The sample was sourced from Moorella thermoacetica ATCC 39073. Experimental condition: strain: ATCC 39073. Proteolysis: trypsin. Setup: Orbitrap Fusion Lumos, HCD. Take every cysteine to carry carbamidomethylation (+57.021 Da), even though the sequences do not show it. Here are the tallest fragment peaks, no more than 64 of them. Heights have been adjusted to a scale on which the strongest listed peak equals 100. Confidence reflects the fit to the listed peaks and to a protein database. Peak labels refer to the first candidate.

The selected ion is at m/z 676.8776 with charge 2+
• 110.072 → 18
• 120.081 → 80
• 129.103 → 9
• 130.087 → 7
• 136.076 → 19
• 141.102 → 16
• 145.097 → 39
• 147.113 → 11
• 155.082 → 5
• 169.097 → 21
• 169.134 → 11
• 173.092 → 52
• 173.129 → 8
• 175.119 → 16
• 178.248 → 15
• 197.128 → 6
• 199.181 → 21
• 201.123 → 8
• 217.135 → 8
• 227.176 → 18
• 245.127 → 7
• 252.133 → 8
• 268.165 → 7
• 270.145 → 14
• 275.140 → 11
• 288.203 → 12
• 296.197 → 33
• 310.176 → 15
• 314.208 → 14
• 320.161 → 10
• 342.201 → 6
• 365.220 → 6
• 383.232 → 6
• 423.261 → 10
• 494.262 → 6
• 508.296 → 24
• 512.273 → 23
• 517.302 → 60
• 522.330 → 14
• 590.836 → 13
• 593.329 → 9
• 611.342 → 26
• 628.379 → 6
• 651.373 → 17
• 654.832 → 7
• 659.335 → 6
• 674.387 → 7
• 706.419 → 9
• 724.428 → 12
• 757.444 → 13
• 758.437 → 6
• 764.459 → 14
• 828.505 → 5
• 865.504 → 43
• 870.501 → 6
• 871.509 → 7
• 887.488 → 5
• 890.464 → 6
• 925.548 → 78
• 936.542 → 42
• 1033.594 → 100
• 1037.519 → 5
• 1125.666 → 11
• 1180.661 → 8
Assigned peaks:
mz,ion
147.113,y1
310.176,y2
423.261,y3
522.330,y4
651.373,y5
764.459,y6
865.504,y7
936.542,y8
1033.594,y9
517.302,y9(2+)
1180.661,y10
590.836,y10(2+)
173.092,b2
320.161,b3
129.103,y1-H2O
130.087,y1-NH3
508.296,y9-H2O(2+)
155.082,b2-H2O
145.097,a2
141.102,int PA-CO
169.097,int PA
217.135,int FP-CO
245.127,int FP
252.133,int PAT-H2O
270.145,int PAT
342.201,int IEV
383.232,int PATI
512.273,int PATIE
611.342,int PATIEV
120.081,imm F
136.076,imm Y
ID: TAFPATIEVLYK
Certainty: 0.99
Molecular formula: C65H101N13O18
Calculated mass: 1351.7388 Da
Error: +1.4 ppm
Bonds covered: 10 of 11
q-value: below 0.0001